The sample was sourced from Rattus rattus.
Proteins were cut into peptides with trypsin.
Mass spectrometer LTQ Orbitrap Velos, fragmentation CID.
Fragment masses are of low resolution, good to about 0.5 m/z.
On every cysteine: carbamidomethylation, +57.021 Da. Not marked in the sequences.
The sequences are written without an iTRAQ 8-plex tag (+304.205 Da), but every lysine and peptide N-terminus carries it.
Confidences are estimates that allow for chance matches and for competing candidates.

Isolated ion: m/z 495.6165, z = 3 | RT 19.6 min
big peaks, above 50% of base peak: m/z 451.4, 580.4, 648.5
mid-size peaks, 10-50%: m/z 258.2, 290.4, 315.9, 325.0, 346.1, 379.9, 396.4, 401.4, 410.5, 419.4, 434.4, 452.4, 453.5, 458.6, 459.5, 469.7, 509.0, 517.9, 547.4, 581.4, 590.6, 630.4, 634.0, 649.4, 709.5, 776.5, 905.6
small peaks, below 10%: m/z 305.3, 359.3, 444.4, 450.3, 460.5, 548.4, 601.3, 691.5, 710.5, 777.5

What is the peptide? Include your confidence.
ELTQEEK, probability 99%

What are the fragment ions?
- 451.4: y1
- 580.4: y2
- 709.5: y3
- 419.4: y4²⁺
- 469.7: y5²⁺
- 434.4: b1
- 547.4: b2
- 648.5: b3
- 776.5: b4
- 905.6: b5
- 453.5: b5²⁺
- 517.9: b6²⁺
- 691.5: y3-H2O
- 410.5: y4-H2O²⁺
- 630.4: b3-H2O
- 379.9: b4-H2O²⁺
- 444.4: b5-H2O²⁺
- 509.0: b6-H2O²⁺
- 452.4: y1 iso1
- 548.4: b2 iso1
- 581.4: y2 iso1
- 649.4: b3 iso1
- 710.5: y3 iso1
- 777.5: b4 iso1

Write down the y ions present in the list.
y1, y2, y3, y4 and y5.

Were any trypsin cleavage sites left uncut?
Missed sites: 0.